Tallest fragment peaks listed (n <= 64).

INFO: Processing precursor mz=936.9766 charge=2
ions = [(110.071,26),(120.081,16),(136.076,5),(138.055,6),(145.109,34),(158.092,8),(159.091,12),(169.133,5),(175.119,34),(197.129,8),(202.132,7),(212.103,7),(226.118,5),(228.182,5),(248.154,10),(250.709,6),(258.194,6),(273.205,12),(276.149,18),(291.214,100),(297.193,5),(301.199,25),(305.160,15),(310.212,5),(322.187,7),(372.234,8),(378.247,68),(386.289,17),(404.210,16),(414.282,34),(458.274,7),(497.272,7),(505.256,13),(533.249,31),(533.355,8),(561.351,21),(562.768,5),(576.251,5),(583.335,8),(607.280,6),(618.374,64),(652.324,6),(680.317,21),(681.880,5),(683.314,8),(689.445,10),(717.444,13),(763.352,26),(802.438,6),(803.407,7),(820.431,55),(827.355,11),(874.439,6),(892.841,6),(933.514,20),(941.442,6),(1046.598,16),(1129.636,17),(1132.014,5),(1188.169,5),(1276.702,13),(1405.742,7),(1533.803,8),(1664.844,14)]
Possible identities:
  (itraq4)-MQEFM(ox)ILPVGASSFR (prob. 0.99)
Mods: an iTRAQ 4-plex tag on the N-terminus and oxidation on M5 | Formula: C81[13C]3H133N20[15N]O23S2 | Monoisotopic mass: 1871.9396 Da | Error: -0.5 ppm | Cleavage: one end was not made by the enzyme
Ions assigned:
120.081 F immonium
145.109 whole tag
158.092 y(1)-NH3
175.119 y(1)
248.154 a(1)
276.149 b(1)
305.160 y(2)-NH3
310.212 int. LPV
322.187 y(2)
404.210 b(2)
505.256 a(3)
533.249 b(3)
607.280 y(6)-NH3
652.324 a(4)
680.317 b(4)
763.352 b(5)-CH4SO
803.407 y(8)-NH3
820.431 y(8)
827.355 b(5)
933.514 y(9)
1046.598 y(10)
1129.636 y(11)-CH4SO
1276.702 y(12)-CH4SO
1405.742 y(13)-CH4SO
1533.803 y(14)-CH4SO

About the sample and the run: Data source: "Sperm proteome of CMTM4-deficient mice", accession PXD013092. The sample was taken from Mus musculus. Experimental condition: material: sperm; itraq mix: Cmtm4 knockout and wild type. Proteolysis: trypsin. Acquisition instrument: Q Exactive.